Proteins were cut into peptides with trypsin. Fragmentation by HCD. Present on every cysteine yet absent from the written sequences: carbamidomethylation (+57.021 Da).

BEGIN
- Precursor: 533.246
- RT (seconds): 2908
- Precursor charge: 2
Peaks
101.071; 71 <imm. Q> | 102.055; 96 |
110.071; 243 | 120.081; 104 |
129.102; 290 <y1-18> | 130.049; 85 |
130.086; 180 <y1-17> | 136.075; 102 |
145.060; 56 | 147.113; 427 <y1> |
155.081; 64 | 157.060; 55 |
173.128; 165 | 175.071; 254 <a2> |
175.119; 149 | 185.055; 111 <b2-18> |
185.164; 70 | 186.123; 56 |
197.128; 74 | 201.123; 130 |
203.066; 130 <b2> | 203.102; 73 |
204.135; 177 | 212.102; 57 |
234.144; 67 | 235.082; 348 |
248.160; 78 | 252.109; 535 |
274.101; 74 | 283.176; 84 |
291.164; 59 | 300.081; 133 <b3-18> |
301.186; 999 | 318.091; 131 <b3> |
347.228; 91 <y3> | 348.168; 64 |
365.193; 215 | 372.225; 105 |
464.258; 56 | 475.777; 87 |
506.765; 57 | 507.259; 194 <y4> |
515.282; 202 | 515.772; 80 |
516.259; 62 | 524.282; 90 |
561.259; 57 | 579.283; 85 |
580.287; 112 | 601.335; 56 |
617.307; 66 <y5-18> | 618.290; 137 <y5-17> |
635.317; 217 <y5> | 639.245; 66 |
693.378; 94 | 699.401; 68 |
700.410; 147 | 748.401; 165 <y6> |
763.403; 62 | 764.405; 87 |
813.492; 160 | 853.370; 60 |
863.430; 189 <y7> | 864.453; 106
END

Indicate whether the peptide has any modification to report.
No, nothing to report.

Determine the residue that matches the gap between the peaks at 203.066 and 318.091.
Delta = 115.025; match: aspartate (D) (residue mass 115.027).

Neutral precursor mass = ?
1064.477 Da, the result of (m/z minus 1.00728) times 2.

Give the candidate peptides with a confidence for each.
1. DSDLQCSIK	99%

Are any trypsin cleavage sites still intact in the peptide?
It has none.

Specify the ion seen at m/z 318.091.
Peak at m/z 318.091, assigned b3: the first 3 residues (DSD), charge 1+.

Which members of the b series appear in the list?
b2 and b3.